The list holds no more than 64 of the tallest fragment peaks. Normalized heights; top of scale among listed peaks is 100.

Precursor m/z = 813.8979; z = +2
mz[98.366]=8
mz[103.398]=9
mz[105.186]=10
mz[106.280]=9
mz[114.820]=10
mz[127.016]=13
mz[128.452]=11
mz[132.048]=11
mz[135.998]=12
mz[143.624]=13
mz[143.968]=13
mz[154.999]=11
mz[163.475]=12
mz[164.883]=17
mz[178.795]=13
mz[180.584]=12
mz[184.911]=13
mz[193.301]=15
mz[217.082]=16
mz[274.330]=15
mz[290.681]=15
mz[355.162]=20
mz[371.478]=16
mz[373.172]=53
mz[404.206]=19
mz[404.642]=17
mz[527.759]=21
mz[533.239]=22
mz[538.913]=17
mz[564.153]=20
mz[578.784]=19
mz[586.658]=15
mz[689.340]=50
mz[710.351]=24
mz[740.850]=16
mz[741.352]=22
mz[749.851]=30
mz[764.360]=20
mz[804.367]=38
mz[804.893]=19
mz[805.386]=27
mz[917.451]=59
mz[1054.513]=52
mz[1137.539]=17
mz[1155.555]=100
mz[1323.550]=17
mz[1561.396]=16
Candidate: VGDTVTHIDRPC[+57.0215]EK [0.99]
Mods: carbamidomethylation on C12
Molecular formula: C67H111N21O24S
Precursor error: -1.2 ppm
Matched intensity: 57%
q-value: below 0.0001
From protein: Elongation factor 4 (lepA, A0A2D3L8F6)
Taxon: Prevotella intermedia
Measured neutral mass: 1625.781 Da
Stretches of unproven order: G2-T4, P11-E13
Fragment annotation:
217.082: int DT
355.162: b_4-H2O
373.172: b_4
527.759: y_8²⁺
533.239: y_4
689.340: y_5
710.351: b_7
740.850: b_13²⁺
741.352: b_13²⁺ M+1
764.360: y_13²⁺
804.367: y_6
804.893: precursor-H2O²⁺
805.386: precursor-NH3²⁺
917.451: y_7
1054.513: y_8
1137.539: y_9-H2O
1155.555: y_9

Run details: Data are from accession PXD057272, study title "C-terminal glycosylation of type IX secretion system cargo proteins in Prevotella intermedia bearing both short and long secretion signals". Derived from Prevotella intermedia ATCC 25611 = DSM 20706. Sample conditions: strain: ATCC 25611; medium: brain-heart infusion and tryptic soy broth with hemin, vitamin K and cysteine; time: 24 h growth. Protease for the digest: trypsin. Spectra were acquired on Orbitrap Fusion Lumos.